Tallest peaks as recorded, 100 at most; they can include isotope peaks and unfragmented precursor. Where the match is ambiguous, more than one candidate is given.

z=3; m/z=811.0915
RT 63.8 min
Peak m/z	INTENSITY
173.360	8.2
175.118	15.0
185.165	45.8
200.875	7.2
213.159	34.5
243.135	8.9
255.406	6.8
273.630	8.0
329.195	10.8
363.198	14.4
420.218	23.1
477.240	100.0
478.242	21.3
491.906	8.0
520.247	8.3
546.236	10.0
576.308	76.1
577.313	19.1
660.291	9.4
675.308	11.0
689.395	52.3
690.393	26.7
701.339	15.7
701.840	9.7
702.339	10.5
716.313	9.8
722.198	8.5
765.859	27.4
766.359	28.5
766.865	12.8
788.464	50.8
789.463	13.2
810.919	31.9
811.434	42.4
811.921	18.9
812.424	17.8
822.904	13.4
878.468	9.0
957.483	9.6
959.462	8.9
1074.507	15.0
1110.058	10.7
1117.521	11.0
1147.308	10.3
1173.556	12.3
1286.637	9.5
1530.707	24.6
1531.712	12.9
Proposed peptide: VLEDSDLGKSEIDEIVLVGGSTR
Estimated confidence: 99%
Modifications: none
Formula: C103H175N27O40
Theoretical neutral mass: 2430.2490 Da
Precursor mass error: +1.5 ppm
Organism: Craspedostauros australis
Measured neutral mass: 2430.253 Da
Matched peaks: 175.118: y1+, 363.198: y3+, 420.218: y4+, 477.240: y5+, 576.308: y6+, 689.395: y7+, 788.464: y8+, 1110.058: y21++, 213.159: b2+, 957.483: b9+, 1173.556: b11+, 1286.637: b12+, 701.339: b13++, 1530.707: b14+, 765.859: b14++, 878.468: y17-NH3++, 185.165: a2+, 243.135: int LE, 478.242: y5+ 13C, 577.313: y6+ 13C, 690.393: y7+ 13C, 701.840: b13++ 13C, 702.339: b13++ 13C2, 766.359: b14++ 13C, 766.865: b14++ 13C2, 789.463: y8+ 13C, 1531.712: b14+ 13C

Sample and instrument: The material is from Craspedostauros australis. Urea/DTT frustule extract or anion-exchange purified FACs run on 6% SDS-PAGE, bands or gel pieces excised, in-gel trypsin digest; nanoLC C18 (30 or 90 min gradient) on Q Exactive HF, DDA. Sample conditions: material: frustule (cell wall) extract. Digested with trypsin. Acquired on Q Exactive HF.